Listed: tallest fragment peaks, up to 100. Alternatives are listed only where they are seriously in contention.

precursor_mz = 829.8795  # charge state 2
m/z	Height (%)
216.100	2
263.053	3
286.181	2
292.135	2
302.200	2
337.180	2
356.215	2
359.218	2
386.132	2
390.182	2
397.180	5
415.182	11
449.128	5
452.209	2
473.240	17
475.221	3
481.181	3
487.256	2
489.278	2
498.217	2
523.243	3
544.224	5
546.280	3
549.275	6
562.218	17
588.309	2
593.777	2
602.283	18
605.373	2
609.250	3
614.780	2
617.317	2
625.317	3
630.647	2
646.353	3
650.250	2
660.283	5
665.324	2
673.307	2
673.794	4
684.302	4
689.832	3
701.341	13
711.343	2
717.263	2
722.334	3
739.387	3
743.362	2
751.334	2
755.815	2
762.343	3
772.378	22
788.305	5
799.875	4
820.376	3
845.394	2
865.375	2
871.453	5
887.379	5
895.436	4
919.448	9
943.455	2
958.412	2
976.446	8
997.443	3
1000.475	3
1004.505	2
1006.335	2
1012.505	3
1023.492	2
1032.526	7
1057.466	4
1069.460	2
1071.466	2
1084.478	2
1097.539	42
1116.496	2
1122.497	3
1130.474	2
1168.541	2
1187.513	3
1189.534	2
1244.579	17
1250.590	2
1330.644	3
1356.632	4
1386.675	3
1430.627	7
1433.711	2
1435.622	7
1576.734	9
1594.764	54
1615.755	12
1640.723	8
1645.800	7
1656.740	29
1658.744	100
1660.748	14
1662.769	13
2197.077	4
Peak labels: 473.240 [y5+] | 602.283 [y6+] | 701.341 [y7+] | 772.378 [y8+] | 871.453 [y9+] | 1000.475 [y10+] | 1097.539 [y11+] | 549.275 [y11++] | 1244.579 [y12+] | 1430.627 [y14+] | 415.182 [b4+] | 562.218 [b5+] | 788.305 [b7+] | 887.379 [b8+] | 958.412 [b9+] | 1057.466 [b10+] | 498.217 [b5-CH4SO+] | 1168.541 [b11-H2O+] | 1658.744 [precursor+] | 449.128 [int. DADM(+15.99)] | 625.317 [int. PEVAVE]
Ranked matches:
1. LDADM(+15.99)PEVAVEGPN(+0.98)GK, probability 80%
2. something else, probability 20%
Precursor neutral mass: 1657.744 Da

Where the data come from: Taxonomy: Homo sapiens. Proteins were cut into peptides with trypsin. MS instrument: timsTOF Pro 2.